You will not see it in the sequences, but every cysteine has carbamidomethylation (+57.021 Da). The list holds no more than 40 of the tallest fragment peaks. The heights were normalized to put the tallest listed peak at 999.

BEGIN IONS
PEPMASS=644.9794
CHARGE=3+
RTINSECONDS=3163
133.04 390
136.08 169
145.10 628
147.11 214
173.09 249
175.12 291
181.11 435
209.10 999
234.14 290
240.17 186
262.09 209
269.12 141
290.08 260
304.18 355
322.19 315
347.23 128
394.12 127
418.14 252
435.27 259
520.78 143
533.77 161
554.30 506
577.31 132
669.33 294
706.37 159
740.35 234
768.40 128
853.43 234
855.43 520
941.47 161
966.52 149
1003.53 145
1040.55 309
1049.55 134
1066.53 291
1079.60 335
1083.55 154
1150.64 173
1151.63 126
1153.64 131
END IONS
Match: unknown

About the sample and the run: Material from Dreissena polymorpha was analysed. Digestion: trypsin. Data were collected on Q Exactive.